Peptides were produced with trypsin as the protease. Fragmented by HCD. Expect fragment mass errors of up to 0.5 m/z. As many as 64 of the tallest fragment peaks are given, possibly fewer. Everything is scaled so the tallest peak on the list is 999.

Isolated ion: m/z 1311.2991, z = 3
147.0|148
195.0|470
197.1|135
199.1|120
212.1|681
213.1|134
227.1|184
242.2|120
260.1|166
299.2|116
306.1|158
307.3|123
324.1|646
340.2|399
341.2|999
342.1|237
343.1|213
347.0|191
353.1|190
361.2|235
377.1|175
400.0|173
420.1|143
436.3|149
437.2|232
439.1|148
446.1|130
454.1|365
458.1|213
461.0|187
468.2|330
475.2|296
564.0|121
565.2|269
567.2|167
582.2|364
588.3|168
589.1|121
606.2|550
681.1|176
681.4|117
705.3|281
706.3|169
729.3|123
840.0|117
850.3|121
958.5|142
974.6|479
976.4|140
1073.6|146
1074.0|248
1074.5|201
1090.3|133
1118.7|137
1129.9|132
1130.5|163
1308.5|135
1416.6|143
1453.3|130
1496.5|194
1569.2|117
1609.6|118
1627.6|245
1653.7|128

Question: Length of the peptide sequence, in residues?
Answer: Residues: 35.

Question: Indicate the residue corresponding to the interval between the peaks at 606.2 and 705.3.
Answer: A gap of 99.1 fits valine (V), residue mass 99.1.

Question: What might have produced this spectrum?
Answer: NPELQVDFGTGTGQGGDIPFRFWYC[+57.0215]DGIVVMNTLK [99%]

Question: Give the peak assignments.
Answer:
y1 147.0
b2-17 195.0
b2 212.1
y2-18 242.2
y2 260.1
b3-17 324.1
b3 341.2
y6(2+) 353.1
y3 361.2
b4-18 436.3
b4-17 437.2
b4 454.1
y4-17 458.1
y4 475.2
b5-17 565.2
b5 582.2
y5-18 588.3
y5 606.2
b6 681.4
y6 705.3
y6+i 706.3
y9 974.6
y17(2+) 1074.0
y18(2+) 1129.9
y22(2+) 1308.5
a14 or y25(2+) 1416.6
y28(2+) 1569.2

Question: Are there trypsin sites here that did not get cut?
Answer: 1 skipped, after R21.

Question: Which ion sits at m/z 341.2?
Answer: The annotation at m/z 341.2 is b3, which stands for the first 3 residues (NPE), charge 1+.

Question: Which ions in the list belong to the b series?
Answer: b2, b3, b4, b5 and b6.

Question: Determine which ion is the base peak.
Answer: The ion b3 gives the peak at m/z 341.2; it corresponds to the first 3 residues (NPE), charge 1+.